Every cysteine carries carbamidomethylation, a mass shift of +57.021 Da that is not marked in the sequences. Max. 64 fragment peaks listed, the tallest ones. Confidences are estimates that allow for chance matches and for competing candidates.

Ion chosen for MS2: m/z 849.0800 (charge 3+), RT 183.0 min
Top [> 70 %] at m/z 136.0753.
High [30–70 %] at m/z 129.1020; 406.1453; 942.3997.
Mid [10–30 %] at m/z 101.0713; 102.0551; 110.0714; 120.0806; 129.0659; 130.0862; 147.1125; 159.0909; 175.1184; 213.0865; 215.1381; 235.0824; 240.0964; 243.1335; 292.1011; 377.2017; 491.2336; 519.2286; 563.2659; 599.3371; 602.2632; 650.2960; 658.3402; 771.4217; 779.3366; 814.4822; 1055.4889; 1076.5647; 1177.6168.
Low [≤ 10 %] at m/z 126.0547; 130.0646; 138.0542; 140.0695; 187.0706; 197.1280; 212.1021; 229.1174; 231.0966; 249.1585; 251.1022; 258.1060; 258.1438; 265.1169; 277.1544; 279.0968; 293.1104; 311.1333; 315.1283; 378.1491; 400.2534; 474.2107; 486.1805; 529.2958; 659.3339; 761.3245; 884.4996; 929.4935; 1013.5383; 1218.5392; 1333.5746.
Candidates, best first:
#1 TAKVEEILEQADYLYESGETEK, 99%
Modifications: none; Theoretical neutral mass: 2544.2119 Da; Explained intensity: 49%; Cleavages seen: 15 of 21; Source protein: Regulator of microtubule dynamics protein 1 (RMDN1, Q96DB5); Taxon: Homo sapiens; Measured neutral mass: 2544.218 Da; Residues whose order the peaks leave open: T1-V4, Q10-A11, G18-E19, T20-E21
Annotation: 147.1125 y1+ | 377.2017 y3+ | 563.2659 y5+ | 650.2960 y6+ | 779.3366 y7+ | 942.3997 y8+ | 1055.4889 y9+ | 1218.5392 y10+ | 1333.5746 y11+ | 400.2534 b4+ | 529.2958 b5+ | 658.3402 b6+ | 771.4217 b7+ | 884.4996 b8+ | 1013.5383 b9+ | 129.1020 y1-H2O+ | 130.0862 y1-NH3+ | 258.1438 y2-H2O+ | 761.3245 y7-H2O+ | 315.1283 int QAD | 101.0713 immonium Q | 102.0551 immonium E | 136.0753 immonium Y

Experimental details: Species sampled: Homo sapiens. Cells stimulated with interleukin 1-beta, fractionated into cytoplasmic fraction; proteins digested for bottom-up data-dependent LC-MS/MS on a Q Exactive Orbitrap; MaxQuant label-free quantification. Sample conditions: strain: HUVEC (primary human umbilical vein endothelial cells); material: endothelial cells; treatment: interleukin 1-beta; extract: cytoplasmic fraction; method: Q Exactive, data-dependent acquisition, label-free. Which fragmentation method? HCD.